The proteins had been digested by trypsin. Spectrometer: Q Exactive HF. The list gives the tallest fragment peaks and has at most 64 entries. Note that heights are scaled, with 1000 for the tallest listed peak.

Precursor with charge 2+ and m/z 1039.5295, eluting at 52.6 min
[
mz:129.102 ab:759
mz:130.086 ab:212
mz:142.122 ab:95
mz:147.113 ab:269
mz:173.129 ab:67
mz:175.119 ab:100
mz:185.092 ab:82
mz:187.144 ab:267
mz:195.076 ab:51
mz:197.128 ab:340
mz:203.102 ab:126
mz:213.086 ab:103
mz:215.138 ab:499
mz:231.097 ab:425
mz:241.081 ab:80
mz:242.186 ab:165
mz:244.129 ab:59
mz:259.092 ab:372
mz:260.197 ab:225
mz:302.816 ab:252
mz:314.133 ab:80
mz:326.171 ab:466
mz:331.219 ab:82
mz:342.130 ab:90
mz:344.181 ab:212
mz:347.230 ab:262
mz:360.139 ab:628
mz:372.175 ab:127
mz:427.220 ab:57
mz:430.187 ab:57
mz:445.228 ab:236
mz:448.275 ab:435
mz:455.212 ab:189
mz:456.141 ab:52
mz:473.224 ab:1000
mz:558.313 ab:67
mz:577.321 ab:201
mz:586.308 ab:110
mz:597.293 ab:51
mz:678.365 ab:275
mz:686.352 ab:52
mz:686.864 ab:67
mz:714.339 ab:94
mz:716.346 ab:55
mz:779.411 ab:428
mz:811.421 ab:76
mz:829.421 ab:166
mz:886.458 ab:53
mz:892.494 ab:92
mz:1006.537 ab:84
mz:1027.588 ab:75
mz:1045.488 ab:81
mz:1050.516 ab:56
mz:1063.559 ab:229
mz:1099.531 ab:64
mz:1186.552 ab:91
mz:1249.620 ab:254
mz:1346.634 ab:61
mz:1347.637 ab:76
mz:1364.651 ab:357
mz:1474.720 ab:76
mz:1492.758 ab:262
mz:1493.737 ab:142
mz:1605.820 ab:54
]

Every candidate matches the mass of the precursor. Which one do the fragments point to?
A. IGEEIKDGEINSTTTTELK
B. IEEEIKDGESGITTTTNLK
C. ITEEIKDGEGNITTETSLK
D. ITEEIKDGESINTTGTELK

Option C: ITEEIKDGEGNITTETSLK. Series b and y, matched ions: 2 for A, 3 for B, 21 for C and 13 for D.

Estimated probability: 0.99
Assigned peaks: 129.102 -> y1-H2O, 130.086 -> y1-NH3, 147.113 -> y1, 185.092 -> int TT-H2O, 187.144 -> a2, 197.128 -> b2-H2O, 203.102 -> int TT, 213.086 -> int TE-H2O, 215.138 -> b2, 231.097 -> int TE, 241.081 -> int EE-H2O, 242.186 -> y2-H2O, 244.129 -> int KD, 259.092 -> int EE, 260.197 -> y2, 326.171 -> b3-H2O, 342.130 -> int TEE-H2O, 344.181 -> b3, 347.230 -> y3, 360.139 -> int TEE, 372.175 -> int EEI, 445.228 -> a4, 448.275 -> y4, 455.212 -> b4-H2O, 473.224 -> b4, 558.313 -> a5, 577.321 -> y5, 586.308 -> b5, 678.365 -> y6, 779.411 -> y7, 811.421 -> b7-H2O, 829.421 -> b7, 886.458 -> b8, 892.494 -> y8, 1006.537 -> y9, 1063.559 -> y10, 1186.552 -> b11, 1249.620 -> y12, 1346.634 -> y13-H2O, 1347.637 -> y13-NH3, 1364.651 -> y13, 1474.720 -> y14-H2O, 1492.758 -> y14, 1605.820 -> y15